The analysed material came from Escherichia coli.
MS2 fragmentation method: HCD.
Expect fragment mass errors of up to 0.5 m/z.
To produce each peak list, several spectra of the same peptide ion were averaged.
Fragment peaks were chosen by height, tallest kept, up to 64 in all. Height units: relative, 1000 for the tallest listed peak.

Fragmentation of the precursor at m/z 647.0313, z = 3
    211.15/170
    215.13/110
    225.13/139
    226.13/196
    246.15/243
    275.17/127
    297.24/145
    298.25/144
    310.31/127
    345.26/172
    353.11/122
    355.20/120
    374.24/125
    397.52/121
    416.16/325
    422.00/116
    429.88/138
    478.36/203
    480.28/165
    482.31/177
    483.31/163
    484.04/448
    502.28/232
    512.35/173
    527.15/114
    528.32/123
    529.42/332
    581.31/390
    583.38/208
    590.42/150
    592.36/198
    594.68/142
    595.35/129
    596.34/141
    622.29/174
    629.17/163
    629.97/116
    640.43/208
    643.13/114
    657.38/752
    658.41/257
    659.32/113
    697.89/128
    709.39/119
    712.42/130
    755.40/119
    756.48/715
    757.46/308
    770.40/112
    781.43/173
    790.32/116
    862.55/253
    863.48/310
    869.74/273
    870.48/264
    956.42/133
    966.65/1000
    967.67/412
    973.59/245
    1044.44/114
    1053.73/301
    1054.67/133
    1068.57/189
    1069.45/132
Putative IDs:
1. MNKQPSSLSPLVQLAGIR | 0.99
Modified residues: none | Formula: C84H147N25O25S | Monoisotopic mass: 1938.0721 Da | Backbone bonds with an ion: 11 of 17 | Residues the ladder does not order: M1-N2, P5-L8, G16-R18
Fragment matches:
    211.15/170 ?
    215.13/110 ?
    225.13/139 ?
    226.13/196 ?
    246.15/243 b(2)+
    275.17/127 ?
    297.24/145 ?
    298.25/144 ?
    310.31/127 ?
    345.26/172 y(3)+
    353.11/122 ?
    355.20/120 ?
    374.24/125 b(3)+
    397.52/121 ?
    416.16/325 y(4)+
    422.00/116 ?
    429.88/138 ?
    478.36/203 b(9)-H2O++
    480.28/165 ?
    482.31/177 ?
    483.31/163 ?
    484.04/448 y(9)++
    502.28/232 b(4)+
    512.35/173 y(5)-NH3+
    527.15/114 ?
    528.32/123 ?
    529.42/332 y(5)+
    581.31/390 b(5)-H2O+
    583.38/208 ?
    590.42/150 ?
    592.36/198 b(11)++
    594.68/142 ?
    595.35/129 ?
    596.34/141 ?
    622.29/174 ?
    629.17/163 ?
    629.97/116 ?
    640.43/208 y(6)-NH3+
    643.13/114 ?
    657.38/752 y(6)+
    658.41/257 y(6)+ iso1
    659.32/113 ?
    697.89/128 ?
    709.39/119 ?
    712.42/130 ?
    755.40/119 b(7)-H2O+
    756.48/715 y(7)+
    757.46/308 y(7)+ iso1
    770.40/112 ?
    781.43/173 ?
    790.32/116 ?
    862.55/253 ?
    863.48/310 ?
    869.74/273 y(8)+
    870.48/264 ?
    956.42/133 ?
    966.65/1000 y(9)+
    967.67/412 y(9)+ iso1
    973.59/245 b(9)+
    1044.44/114 ?
    1053.73/301 y(10)+
    1054.67/133 y(10)+ iso1
    1068.57/189 ?
    1069.45/132 ?